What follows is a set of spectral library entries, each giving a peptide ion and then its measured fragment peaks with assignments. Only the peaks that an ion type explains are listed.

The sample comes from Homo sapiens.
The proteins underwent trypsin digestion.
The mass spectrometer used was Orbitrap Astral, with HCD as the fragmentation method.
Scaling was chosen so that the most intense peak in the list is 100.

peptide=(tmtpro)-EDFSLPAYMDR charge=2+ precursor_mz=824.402
136.075  15 <imm(Y)>
158.092  12 <y(1)-NH3>
175.119  100 <y(1)>
273.121  14 <y(2)-NH3>
305.213  16 <intact tag>
332.159  12 <internal PAY>
434.253  12 <b(1)>
463.198  10 <internal PAYM>
549.281  26 <b(2)>
567.221  7 <y(4)-NH3>
578.231  7 <internal PAYMD>
584.249  7 <y(4)>
735.316  20 <y(6)-NH3>
752.339  30 <y(6)>
783.381  20 <b(4)>
865.420  7 <y(7)>
878.463  12 <b(5)-H2O>
1081.507  7 <y(9)-H2O>
1099.524  53 <y(9)>
1214.555  19 <y(10)>
Confidence: firm

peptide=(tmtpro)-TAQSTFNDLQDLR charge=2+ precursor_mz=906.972
120.080  8 <imm(F)>
157.107  8 <y(1)-H2O>
175.118  33 <y(1)>
271.177  7 <y(2)-NH3>
288.202  100 <y(2)>
403.227  11 <y(3)>
406.258  14 <b(1)>
605.356  16 <b(3)>
692.386  10 <b(4)>
775.430  8 <b(5)-H2O>
1169.568  20 <b(8)>
Confidence: firm

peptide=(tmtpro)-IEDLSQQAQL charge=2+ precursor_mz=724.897
242.149  37 <y(2)-H2O>
243.132  54 <y(2)-NH3>
305.214  54 <intact tag>
390.303  29 <a(1)>
418.298  30 <b(1)>
547.341  37 <b(2)>
662.372  38 <b(3)>
775.453  94 <b(4)>
844.488  32 <b(5)-H2O>
862.481  61 <b(5)>
990.534  87 <b(6)>
1118.593  100 <b(7)>
Confidence: firm